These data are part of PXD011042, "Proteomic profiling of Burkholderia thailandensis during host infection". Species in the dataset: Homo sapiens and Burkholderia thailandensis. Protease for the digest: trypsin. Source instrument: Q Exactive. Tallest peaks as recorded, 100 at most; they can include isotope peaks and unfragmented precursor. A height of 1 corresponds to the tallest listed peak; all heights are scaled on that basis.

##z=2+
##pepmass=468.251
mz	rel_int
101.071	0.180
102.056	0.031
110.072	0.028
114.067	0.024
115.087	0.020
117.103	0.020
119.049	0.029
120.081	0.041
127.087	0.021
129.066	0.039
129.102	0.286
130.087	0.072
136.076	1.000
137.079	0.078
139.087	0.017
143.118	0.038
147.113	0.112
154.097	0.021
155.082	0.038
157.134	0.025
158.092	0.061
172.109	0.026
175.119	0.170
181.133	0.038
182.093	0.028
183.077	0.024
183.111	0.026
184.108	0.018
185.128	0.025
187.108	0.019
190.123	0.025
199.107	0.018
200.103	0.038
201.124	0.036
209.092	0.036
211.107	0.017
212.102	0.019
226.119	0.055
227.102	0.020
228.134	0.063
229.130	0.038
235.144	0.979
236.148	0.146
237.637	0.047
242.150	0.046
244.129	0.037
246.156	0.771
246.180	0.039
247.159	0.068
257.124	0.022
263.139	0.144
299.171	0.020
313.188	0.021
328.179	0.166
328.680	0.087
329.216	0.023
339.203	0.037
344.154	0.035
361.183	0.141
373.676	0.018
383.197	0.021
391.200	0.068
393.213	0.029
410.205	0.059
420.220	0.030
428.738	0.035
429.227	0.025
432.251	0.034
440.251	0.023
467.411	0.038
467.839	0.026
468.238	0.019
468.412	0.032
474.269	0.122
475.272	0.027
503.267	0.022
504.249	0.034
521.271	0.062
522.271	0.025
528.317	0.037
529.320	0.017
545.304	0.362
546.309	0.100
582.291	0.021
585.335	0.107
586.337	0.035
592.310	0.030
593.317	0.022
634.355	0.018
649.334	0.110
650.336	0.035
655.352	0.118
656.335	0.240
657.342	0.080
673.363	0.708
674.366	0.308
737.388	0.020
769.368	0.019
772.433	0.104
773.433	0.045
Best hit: YVQALDAR
Match confidence: secure, 99%
Next best: none found
Chemical formula: C41H66N12O13
Calculated monoisotopic mass: 934.4872 Da
Backbone bonds with an ion: 7 of 7
Source protein: Alanine--tRNA ligase (alaS, Q2SV73)
Residues: 705-712
Protein's organism: Burkholderia thailandensis
Precursor neutral mass: 934.487 Da
Order taken from the database: none
Annotation:
136.076,imm Y
235.144,a2
246.156,y2
673.363,y6
545.304,y5
674.366,y6 M+1
656.335,y6-NH3
101.071,imm Q
175.119,y1
328.179,y6-H2O^2+
236.148,a2 M+1
263.139,b2
361.183,y3
474.269,y4
655.352,y6-H2O
772.433,y7
546.309,y5 M+1
328.680,y6-H2O^2+ M+1
657.342,y6-NH3 M+1
137.079,imm Y M+1
391.200,b3
247.159,y2 M+1
228.134,internal VQ
158.092,y1-NH3
237.637,y4^2+
773.433,y7 M+1
200.103,internal QA
229.130,y2-NH3
344.154,y3-NH3
475.272,y4 M+1
172.109,internal QA-CO
157.134,internal AL-CO
185.128,internal AL
313.188,internal QAL
299.171,internal VQA